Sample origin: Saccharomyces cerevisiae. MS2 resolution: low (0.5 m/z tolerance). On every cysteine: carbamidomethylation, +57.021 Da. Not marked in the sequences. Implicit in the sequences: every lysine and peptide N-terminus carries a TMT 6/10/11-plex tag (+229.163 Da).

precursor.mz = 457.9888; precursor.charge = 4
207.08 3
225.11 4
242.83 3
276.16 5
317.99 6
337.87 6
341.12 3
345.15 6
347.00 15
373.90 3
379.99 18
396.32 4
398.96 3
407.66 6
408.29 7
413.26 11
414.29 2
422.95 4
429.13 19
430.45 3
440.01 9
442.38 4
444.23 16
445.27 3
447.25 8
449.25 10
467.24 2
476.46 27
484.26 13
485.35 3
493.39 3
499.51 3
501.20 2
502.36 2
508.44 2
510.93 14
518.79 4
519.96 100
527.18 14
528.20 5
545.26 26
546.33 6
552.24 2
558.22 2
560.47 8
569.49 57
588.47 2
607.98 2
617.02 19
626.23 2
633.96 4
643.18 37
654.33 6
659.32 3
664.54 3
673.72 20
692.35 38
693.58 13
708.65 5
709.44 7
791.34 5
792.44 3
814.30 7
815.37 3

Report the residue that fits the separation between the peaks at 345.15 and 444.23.
Peak-to-peak difference 99.08; matches valine (V), residue mass 99.07.

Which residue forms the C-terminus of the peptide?
Arginine, i.e. R.

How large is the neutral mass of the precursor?
1827.926 Da; that is (m/z − 1.00728) times 4.

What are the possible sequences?
DVTFVSHCGIAHTR (almost certain)

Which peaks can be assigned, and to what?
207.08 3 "unassigned"
225.11 4 "unassigned"
242.83 3 "unassigned"
276.16 5 "y2"
317.99 6 "unassigned"
337.87 6 "unassigned"
341.12 3 "unassigned"
345.15 6 "b1"
347.00 15 "y9+++ or b4++"
373.90 3 "unassigned"
379.99 18 "y10+++"
396.32 4 "unassigned"
398.96 3 "unassigned"
407.66 6 "y7++"
408.29 7 "unassigned"
413.26 11 "y3"
414.29 2 "y3 isotope"
422.95 4 "unassigned"
429.13 19 "y11+++"
430.45 3 "unassigned"
440.01 9 "unassigned"
442.38 4 "unassigned"
444.23 16 "b2"
445.27 3 "b2 isotope"
447.25 8 "unassigned"
449.25 10 "unassigned"
467.24 2 "unassigned"
476.46 27 "y8++"
484.26 13 "y4"
485.35 3 "y4 isotope"
493.39 3 "unassigned"
499.51 3 "unassigned"
501.20 2 "unassigned"
502.36 2 "unassigned"
508.44 2 "unassigned"
510.93 14 "y9-H2O++"
518.79 4 "unassigned"
519.96 100 "y9++"
527.18 14 "b3-H2O"
528.20 5 "b3-H2O isotope"
545.26 26 "b3"
546.33 6 "b3 isotope"
552.24 2 "unassigned"
558.22 2 "unassigned"
560.47 8 "y10-H2O++"
569.49 57 "y10++"
588.47 2 "unassigned"
607.98 2 "unassigned"
617.02 19 "b9++"
626.23 2 "unassigned"
633.96 4 "unassigned"
643.18 37 "y11++"
654.33 6 "y6"
659.32 3 "unassigned"
664.54 3 "unassigned"
673.72 20 "b10++"
692.35 38 "b4"
693.58 13 "unassigned"
708.65 5 "unassigned"
709.44 7 "unassigned"
791.34 5 "b5"
792.44 3 "b5 isotope"
814.30 7 "y7"
815.37 3 "y7 isotope"

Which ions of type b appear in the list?
b1, b2, b3, b4, b5, b9 and b10.

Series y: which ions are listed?
y2, y3, y4, y6, y7, y8, y9, y10 and y11.